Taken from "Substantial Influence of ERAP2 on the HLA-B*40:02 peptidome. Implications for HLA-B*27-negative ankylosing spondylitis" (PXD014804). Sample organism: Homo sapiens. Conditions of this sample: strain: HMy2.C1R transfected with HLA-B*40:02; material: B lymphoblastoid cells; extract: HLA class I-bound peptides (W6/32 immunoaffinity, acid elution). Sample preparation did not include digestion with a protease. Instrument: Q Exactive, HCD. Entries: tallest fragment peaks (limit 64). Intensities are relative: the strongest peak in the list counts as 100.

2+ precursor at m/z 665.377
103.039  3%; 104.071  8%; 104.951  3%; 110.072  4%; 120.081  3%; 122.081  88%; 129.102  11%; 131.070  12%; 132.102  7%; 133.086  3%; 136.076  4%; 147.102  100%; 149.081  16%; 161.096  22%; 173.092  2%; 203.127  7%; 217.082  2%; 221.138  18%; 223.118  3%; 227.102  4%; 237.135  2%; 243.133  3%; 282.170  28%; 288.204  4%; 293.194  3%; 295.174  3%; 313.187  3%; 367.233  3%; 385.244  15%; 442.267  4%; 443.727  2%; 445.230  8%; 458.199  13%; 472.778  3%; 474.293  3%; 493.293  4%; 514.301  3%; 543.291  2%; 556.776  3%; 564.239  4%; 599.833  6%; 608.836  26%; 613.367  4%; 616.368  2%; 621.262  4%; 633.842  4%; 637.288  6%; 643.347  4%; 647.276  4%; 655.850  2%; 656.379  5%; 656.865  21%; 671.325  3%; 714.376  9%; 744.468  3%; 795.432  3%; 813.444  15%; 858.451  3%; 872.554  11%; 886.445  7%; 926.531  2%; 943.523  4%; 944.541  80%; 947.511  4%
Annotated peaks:
y1+	132.102
y2+	288.204
b4+	458.199
b10++	599.833
precursor-H2O++	656.379
precursor-NH3++	656.865
y7+	872.554
Interpretation: REGDLLTKERL [80%] or anything else [20%]
Measured neutral mass: 1328.739 Da